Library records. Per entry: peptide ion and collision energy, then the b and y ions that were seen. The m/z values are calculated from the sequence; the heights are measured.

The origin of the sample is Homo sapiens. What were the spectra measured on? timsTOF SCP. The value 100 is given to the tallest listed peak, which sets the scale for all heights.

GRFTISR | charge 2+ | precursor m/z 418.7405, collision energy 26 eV
m/z 262.151 relInt 18 assignment y2
m/z 361.198 relInt 23 assignment b3
m/z 375.235 relInt 41 assignment y3
m/z 462.246 relInt 46 assignment b4
m/z 476.283 relInt 77 assignment y4
m/z 575.330 relInt 86 assignment b5
m/z 623.351 relInt 100 assignment y5
m/z 662.362 relInt 53 assignment b6

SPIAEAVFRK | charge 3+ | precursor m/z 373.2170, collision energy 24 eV
m/z 298.176 relInt 62 assignment b3
m/z 303.214 relInt 24 assignment y2
m/z 369.213 relInt 18 assignment b4
m/z 375.219 relInt 99 assignment y6++
m/z 410.737 relInt 61 assignment y7++
m/z 450.282 relInt 42 assignment y3
m/z 498.256 relInt 44 assignment b5
m/z 515.806 relInt 80 assignment y9++
m/z 549.351 relInt 98 assignment y4
m/z 569.293 relInt 46 assignment b6
m/z 620.388 relInt 54 assignment y5
m/z 749.430 relInt 97 assignment y6
m/z 820.468 relInt 100 assignment y7
m/z 933.552 relInt 46 assignment y8

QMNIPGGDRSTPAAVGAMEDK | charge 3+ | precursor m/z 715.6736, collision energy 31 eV
m/z 260.106 relInt 55 assignment b2
m/z 374.149 relInt 35 assignment b3
m/z 391.182 relInt 34 assignment y3
m/z 487.233 relInt 71 assignment b4
m/z 494.742 relInt 67 assignment y10++
m/z 522.223 relInt 23 assignment y4
m/z 545.266 relInt 34 assignment y11++
m/z 579.272 relInt 39 assignment b11++
m/z 593.260 relInt 34 assignment y5
m/z 650.281 relInt 61 assignment y6
m/z 663.317 relInt 72 assignment b13++
m/z 724.346 relInt 5 assignment y14++
m/z 749.350 relInt 26 assignment y7
m/z 752.857 relInt 5 assignment y15++
m/z 781.367 relInt 69 assignment y16++
m/z 829.894 relInt 100 assignment y17++
m/z 886.436 relInt 48 assignment y18++
m/z 943.457 relInt 39 assignment y19++
m/z 988.477 relInt 25 assignment y10
m/z 1008.977 relInt 60 assignment y20++

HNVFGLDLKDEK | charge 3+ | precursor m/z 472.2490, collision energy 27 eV
m/z 249.627 relInt 48 assignment b4++
m/z 276.155 relInt 26 assignment y2
m/z 316.684 relInt 100 assignment y5++
m/z 351.178 relInt 81 assignment b3
m/z 391.182 relInt 70 assignment y3
m/z 430.740 relInt 42 assignment y7++
m/z 459.251 relInt 78 assignment y8++
m/z 498.246 relInt 42 assignment b4
m/z 519.277 relInt 25 assignment y4
m/z 532.785 relInt 54 assignment y9++
m/z 555.267 relInt 70 assignment b5
m/z 570.296 relInt 53 assignment b10++
m/z 582.319 relInt 70 assignment y10++
m/z 632.361 relInt 43 assignment y5
m/z 668.352 relInt 17 assignment b6
m/z 747.388 relInt 76 assignment y6
m/z 783.378 relInt 14 assignment b7
m/z 860.472 relInt 21 assignment y7
m/z 896.462 relInt 60 assignment b8
m/z 917.494 relInt 20 assignment y8
m/z 1064.562 relInt 29 assignment y9

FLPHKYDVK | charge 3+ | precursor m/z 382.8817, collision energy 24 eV
m/z 246.181 relInt 93 assignment y2
m/z 261.160 relInt 45 assignment b2
m/z 326.687 relInt 100 assignment y5++
m/z 361.208 relInt 37 assignment y3
m/z 395.216 relInt 65 assignment y6++
m/z 443.743 relInt 75 assignment y7++
m/z 500.285 relInt 63 assignment y8++
m/z 524.271 relInt 50 assignment y4
m/z 652.366 relInt 78 assignment y5
m/z 789.425 relInt 52 assignment y6

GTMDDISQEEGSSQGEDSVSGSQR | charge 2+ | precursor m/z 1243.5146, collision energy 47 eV
m/z 447.231 relInt 69 assignment y4
m/z 534.263 relInt 77 assignment y5
m/z 633.255 relInt 60 assignment b6
m/z 633.331 relInt 60 assignment y6
m/z 720.287 relInt 67 assignment b7
m/z 720.363 relInt 84 assignment y7
m/z 835.390 relInt 92 assignment y8
m/z 848.345 relInt 100 assignment b8
m/z 1021.454 relInt 85 assignment y10
m/z 1106.431 relInt 89 assignment b10